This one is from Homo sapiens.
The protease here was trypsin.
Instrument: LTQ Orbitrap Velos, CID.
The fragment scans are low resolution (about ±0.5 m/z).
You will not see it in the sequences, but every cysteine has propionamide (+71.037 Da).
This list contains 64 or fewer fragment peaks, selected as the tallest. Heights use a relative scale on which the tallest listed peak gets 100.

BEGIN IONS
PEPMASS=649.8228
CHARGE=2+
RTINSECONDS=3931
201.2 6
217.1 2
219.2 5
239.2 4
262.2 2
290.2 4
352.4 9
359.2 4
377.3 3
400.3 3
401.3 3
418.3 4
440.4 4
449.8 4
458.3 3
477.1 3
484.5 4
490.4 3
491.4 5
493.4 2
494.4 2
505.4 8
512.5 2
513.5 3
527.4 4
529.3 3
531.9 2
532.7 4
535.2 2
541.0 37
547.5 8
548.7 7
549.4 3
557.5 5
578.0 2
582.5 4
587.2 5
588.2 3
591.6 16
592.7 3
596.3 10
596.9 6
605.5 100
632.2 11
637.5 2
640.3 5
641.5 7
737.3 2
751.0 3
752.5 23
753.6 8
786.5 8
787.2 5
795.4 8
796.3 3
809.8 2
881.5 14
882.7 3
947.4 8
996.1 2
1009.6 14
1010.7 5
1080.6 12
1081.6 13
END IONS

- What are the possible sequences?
  THLPGFVEQAEA
Reliability: confident, 99%

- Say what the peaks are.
  219.2	y2+
290.2	y3+
418.3	y4+
547.5	y5+
947.4	y9+
239.2	b2+
352.4	b3+
752.5	b7+
881.5	b8+
1009.6	b9+
1080.6	b10+
541.0	b10++
605.5	b11++
201.2	y2-H2O+
400.3	y4-H2O+
401.3	y4-NH3+
529.3	y5-H2O+
753.6	b7+ isotope
882.7	b8+ isotope
1010.7	b9+ isotope

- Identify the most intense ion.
  The ion b11++ accounts for m/z 605.5: the first 11 residues (THLPGFVEQAE), charge 2+.

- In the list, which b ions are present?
  b2, b3, b7, b8, b9, b10 and b11.